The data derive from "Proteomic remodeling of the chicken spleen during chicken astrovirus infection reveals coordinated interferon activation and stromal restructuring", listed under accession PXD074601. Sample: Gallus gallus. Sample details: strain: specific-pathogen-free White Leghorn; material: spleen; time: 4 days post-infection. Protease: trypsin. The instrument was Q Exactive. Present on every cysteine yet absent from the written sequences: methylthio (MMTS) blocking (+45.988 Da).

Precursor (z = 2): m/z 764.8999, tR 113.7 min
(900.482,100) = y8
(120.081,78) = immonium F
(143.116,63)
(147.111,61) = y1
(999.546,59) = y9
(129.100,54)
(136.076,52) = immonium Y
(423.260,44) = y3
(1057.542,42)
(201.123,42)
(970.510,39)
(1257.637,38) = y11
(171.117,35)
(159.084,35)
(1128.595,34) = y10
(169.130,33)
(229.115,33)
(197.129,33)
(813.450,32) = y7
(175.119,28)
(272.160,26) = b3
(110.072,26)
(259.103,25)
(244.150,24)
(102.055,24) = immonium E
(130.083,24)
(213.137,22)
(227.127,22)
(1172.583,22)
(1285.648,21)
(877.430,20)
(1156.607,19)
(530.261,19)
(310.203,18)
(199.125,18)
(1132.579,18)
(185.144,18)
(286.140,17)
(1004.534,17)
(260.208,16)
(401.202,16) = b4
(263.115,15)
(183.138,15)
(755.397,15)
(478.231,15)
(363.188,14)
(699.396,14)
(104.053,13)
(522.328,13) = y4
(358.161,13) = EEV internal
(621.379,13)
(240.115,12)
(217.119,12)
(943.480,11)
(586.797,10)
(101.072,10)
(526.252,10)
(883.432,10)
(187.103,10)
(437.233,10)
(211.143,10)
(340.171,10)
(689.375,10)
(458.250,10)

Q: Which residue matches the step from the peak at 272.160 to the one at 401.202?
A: The spacing comes out at 129.042. That corresponds to glutamate (E), residue mass 129.043.

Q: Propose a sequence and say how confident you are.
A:
#1 TGIEEVSGSFVYLK, 99%

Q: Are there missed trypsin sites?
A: Zero.